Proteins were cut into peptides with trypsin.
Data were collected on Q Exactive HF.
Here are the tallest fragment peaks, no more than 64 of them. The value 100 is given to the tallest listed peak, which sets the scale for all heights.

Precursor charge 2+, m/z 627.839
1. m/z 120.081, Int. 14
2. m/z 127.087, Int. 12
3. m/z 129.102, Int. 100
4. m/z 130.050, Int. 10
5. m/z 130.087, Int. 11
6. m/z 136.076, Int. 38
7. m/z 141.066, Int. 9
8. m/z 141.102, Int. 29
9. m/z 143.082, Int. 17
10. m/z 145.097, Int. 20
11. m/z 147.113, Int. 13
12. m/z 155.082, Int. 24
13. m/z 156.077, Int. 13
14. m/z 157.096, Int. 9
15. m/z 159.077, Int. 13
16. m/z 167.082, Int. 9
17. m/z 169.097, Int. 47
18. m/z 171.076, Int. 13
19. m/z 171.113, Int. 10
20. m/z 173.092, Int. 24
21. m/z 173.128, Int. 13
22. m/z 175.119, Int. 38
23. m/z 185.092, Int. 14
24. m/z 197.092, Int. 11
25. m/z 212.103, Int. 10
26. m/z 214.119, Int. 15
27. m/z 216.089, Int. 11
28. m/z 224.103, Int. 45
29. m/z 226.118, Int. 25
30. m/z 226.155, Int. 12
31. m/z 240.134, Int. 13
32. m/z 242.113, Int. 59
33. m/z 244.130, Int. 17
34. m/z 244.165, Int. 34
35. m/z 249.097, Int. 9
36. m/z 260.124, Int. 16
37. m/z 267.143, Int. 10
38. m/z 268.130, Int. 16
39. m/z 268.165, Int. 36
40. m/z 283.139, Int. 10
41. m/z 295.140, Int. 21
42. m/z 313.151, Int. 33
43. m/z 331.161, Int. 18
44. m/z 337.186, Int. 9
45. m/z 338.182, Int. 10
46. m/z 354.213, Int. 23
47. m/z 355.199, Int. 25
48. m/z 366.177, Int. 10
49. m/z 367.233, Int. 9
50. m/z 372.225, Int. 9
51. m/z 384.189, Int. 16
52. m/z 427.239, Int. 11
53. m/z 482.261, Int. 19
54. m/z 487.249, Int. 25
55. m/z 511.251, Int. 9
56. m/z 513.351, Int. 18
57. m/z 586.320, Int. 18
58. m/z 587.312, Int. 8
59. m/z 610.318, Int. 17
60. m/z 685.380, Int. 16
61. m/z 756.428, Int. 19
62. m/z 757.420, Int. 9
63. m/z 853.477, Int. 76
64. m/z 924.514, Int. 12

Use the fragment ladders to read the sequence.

Converting the precursor at m/z 627.839 (2+) to neutral mass gives 1253.663 Da.

The y-ion series, read from the C-terminus, with a start of 19.018 (water plus a proton):
y1 147.113: +128.095 = K
y2 244.165: +97.052 = P
y3 372.225: +128.060 = Q
y4 487.249: +115.024 = D
y5 586.320: +99.071 = V
y6 685.380: +99.060 = V
y7 756.428: +71.048 = A
y8 853.477: +97.049 = P
y9 924.514: +71.037 = A
Intact peptide (MH+) less the final y ion: 330.16 = residues not identified by this step

Here is the b series, read from the N-terminus and starting from a proton (1.007):
b2 159.077: +158.070 = a mass that would fit A + S, or G + T
b3 260.124: +101.047 = T
b4 331.161: +71.037 = A

What the steps support is <gap 158.070>TAAPAVVDQPK; they leave the rest open.

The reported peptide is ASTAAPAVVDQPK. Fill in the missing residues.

158.070 Da is AS, whose residues add up to 158.069.
Its calculated mass is 1253.662 Da, and the precursor gives 1253.663.

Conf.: almost certain
Peak labels: y1 = 147.113; y2 = 244.165; y3 = 372.225; y4 = 487.249; y5 = 586.320; y6 = 685.380; y7 = 756.428; y8 = 853.477; y8 2+ = 427.239; y9 = 924.514; b2 = 159.077; b3 = 260.124; b4 = 331.161; y1-H2O = 129.102; y1-NH3 = 130.087; y2-H2O = 226.155; y3-H2O = 354.213; y3-NH3 = 355.199; b2-H2O = 141.066; b3-H2O = 242.113; b4-H2O = 313.151; b5-H2O = 384.189; internal TAA-H2O = 226.118; internal AAP = 240.134; internal TAA = 244.130; internal PAV = 268.165; internal PAVV = 367.233; internal PAVVD = 482.261; internal PAVVDQ = 610.318